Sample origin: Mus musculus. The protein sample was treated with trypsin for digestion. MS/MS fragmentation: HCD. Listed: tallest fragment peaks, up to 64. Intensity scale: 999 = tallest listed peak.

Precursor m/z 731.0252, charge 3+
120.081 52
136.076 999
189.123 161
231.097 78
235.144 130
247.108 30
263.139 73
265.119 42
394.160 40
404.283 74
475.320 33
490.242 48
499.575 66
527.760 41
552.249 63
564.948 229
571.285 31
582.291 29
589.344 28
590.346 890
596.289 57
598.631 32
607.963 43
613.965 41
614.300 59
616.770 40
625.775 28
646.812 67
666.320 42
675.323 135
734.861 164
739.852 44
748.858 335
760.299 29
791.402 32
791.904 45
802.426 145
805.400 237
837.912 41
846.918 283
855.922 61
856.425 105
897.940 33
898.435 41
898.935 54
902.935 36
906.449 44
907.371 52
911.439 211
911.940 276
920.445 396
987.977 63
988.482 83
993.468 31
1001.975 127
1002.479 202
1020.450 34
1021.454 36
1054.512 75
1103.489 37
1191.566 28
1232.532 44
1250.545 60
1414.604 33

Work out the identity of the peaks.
[(136.076, "Imm-Y"), (590.346, "b3"), (920.445, "b14(2+)"), (748.858, "b11(2+)"), (846.918, "b13-18(2+)"), (911.940, "b14-18(2+) 13C"), (805.400, "b12(2+)"), (911.439, "b14-18(2+)"), (1002.479, "b15(2+) 13C"), (189.123, "y2"), (802.426, "b5"), (675.323, "b10(2+)"), (235.144, "internal-YV-28"), (1001.975, "b15(2+)"), (856.425, "b13(2+) 13C"), (231.097, "internal-TE"), (1054.512, "b7"), (404.283, "b1"), (263.139, "internal-YV"), (646.812, "b9(2+)"), (855.922, "b13(2+)"), (596.289, "b8(2+)"), (120.081, "Imm-F"), (739.852, "b11-18(2+)"), (666.320, "b10-18(2+)"), (527.760, "b7(2+)"), (394.160, "internal-TEY"), (475.320, "b2"), (1191.566, "b8")]

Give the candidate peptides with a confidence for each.
[TMTpro]-VADPDHDHTGFLTEYVA
How sure: very high
Alternative assignments: none

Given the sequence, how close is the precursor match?
The calculated m/z comes out at 731.0257, for an error of -0.7 ppm.

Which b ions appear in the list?
b1, b2, b3, b5, b7, b8, b9, b10, b11, b12, b13, b14 and b15.

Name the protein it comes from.
Mitogen-activated protein kinase 1 (Mapk1, P63085), residues 171 to 187; it is shared, with other genes numbering 1.